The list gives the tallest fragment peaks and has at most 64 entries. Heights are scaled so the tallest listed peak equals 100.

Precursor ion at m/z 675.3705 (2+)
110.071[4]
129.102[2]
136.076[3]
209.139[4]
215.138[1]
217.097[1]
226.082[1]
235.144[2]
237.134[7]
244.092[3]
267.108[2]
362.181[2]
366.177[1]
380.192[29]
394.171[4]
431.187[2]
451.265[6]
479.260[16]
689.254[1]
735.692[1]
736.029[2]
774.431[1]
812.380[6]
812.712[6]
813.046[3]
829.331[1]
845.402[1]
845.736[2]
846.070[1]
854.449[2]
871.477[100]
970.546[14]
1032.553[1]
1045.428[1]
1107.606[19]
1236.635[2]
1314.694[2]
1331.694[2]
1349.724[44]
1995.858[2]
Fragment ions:
774.431: y6
871.477: y7
970.546: y8
1107.606: y9
1236.635: y10
380.192: b3
479.260: b4
1032.553: b9
854.449: y7-NH3
362.181: b3-H2O
215.138: a2
451.265: a4
1349.724: p
209.139: int. HV-CO
237.134: int. HV
267.108: int. EH
366.177: int. EHV
110.071: Imm-H
Top candidate: LEHVPNSVRLW
Estimated probability: 0.99
Modified residues: none; Elemental formula: C62H96N18O16; Monoisotopic mass: 1348.7252 Da; Precursor mass error: +0.9 ppm; Bond coverage: 6 of 10; Protein match: Pre-mRNA-processing factor 6 (PRPF6, O94906); Observed mass: 1348.726 Da; Order not fixed by the main ion series: N6-R9, L10-W11

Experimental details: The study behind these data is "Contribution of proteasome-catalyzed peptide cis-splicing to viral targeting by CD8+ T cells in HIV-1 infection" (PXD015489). The sample material stems from Homo sapiens. Recorded for this sample: strain: C8166; material: T cell line cells; treatment: uninfected; extract: HLA class I-bound peptides (W6/32 immunoprecipitation). No digest: the peptides were measured without adding a protease. The mass spectrometer used for acquisition was Orbitrap Fusion Lumos.